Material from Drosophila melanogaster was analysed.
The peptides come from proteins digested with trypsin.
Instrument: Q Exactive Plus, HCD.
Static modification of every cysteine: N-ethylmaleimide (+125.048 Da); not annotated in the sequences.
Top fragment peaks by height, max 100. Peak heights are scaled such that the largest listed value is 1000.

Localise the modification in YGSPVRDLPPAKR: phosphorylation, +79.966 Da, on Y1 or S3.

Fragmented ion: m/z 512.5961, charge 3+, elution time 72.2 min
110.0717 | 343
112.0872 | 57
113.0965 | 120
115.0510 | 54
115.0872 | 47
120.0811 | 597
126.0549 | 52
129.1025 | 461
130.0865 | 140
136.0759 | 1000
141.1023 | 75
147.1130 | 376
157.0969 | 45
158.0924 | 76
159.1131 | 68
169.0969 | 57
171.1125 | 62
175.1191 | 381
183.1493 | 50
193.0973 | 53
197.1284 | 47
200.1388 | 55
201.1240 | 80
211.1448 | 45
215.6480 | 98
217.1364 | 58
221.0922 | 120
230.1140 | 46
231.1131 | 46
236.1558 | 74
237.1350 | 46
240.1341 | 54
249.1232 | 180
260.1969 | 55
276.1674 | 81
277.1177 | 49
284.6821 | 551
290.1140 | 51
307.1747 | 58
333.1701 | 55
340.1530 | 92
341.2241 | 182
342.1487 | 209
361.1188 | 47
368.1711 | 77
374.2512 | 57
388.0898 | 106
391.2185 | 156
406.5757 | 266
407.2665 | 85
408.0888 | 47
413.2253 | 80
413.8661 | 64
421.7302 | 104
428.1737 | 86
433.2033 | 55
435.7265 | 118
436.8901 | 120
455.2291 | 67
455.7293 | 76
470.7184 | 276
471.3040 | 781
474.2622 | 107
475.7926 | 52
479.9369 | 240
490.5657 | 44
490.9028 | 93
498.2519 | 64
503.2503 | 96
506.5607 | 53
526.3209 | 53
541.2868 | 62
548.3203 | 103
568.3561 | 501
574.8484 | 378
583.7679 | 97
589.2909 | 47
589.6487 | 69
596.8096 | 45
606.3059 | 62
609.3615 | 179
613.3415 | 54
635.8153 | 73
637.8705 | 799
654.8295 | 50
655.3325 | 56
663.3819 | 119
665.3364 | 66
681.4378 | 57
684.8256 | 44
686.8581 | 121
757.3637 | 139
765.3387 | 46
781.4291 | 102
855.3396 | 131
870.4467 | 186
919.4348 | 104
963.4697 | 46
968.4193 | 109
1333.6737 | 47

It is on S3, making the peptide YGS[Phospho]PVRDLPPAKR. Judged by b2 at 221.0922 and y12²⁺ at 686.8581, the fit is to S3 and not to Y1.

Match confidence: high
Identified fragments: y1 (175.1191), y3 (374.2512), y4 (471.3040), y4²⁺ (236.1558), y5 (568.3561), y5²⁺ (284.6821), y6 (681.4378), y6²⁺ (341.2241), y9²⁺ (526.3209), y10²⁺ (574.8484), y12²⁺ (686.8581), b2 (221.0922), b3 (388.0898), b7 (855.3396), b7²⁺ (428.1737), b8 (968.4193), y1-NH3 (158.0924), y5-NH3²⁺ (276.1674), y11-H3PO4²⁺ (609.3615), y12-H3PO4²⁺ (637.8705), b3-H3PO4 (290.1140), b7-H3PO4 (757.3637), b8-H3PO4 (870.4467), b8-H3PO4²⁺ (435.7265), a2 (193.0973), parent-H3PO4³⁺ (479.9369), internal-PA-CO (141.1023), internal-PA (169.0969), internal-LP-CO (183.1493), internal-PV (197.1284), internal-AK (200.1388), internal-LP (211.1448), imm(R-NH3) (112.0872), imm(Y) (136.0759)